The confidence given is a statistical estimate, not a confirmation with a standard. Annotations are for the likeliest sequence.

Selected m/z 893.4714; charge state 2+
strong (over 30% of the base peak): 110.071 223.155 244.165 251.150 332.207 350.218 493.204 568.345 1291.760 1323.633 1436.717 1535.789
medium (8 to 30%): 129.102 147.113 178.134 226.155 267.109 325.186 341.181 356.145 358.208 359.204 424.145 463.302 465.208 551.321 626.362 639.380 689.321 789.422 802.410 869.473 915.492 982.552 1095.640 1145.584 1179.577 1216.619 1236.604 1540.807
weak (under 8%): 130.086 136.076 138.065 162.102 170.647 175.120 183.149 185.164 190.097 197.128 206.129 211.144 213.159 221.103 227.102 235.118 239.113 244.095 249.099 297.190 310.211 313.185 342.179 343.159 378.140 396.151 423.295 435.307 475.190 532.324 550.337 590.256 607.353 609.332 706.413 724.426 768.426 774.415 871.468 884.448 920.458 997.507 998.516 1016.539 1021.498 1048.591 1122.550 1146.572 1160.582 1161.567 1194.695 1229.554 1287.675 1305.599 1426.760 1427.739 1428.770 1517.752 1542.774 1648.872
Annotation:
mz,ion
175.12,y(1) +R
359.20,y(3) +PS
626.36,y(6) +PGL
789.42,y(7) +Y
920.46,y(8) +M
1021.50,y(9) +T
1122.55,y(10) +T
1179.58,y(11) +G
1236.60,y(12) +G
1323.63,y(13) +S
1436.72,y(14) +L
1535.79,y(15) +V
1648.87,y(16) +I
251.15,b(2) +HI
350.22,b(3) +V
463.30,b(4) +L
550.34,b(5) +S
607.35,b(6) +G
997.51,b(10)
1160.58,b(11) +Y
1427.74,b(14) +PGL
342.18,y(3)-NH3
609.33,y(6)-NH3
1161.57,y(11)-H2O
1517.75,y(15)-H2O
332.21,b(3)-H2O
532.32,b(5)-H2O
223.16,a(2)
435.31,a(4)
884.45,prec-H2O++
183.15,internal-LP-CO
185.16,internal-IV-CO
211.14,internal-LP
213.16,internal-IV
110.07,H immonium
136.08,Y immonium
998.52,b(10) 13C
First choice: HIVLSGGTTMYPGLPSR - secure
Modifications: none; Matched intensity: 49%; Cleavages seen: 13 of 16; Observed mass: 1784.928 Da

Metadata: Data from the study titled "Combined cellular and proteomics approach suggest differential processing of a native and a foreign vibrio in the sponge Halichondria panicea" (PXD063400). Recorded for this sample: organism: Halichondria panicea; material: dissociated sponge cells. Proteins were cut into peptides with trypsin. The fragmentation method was HCD, and the measurements were made on Q Exactive Plus.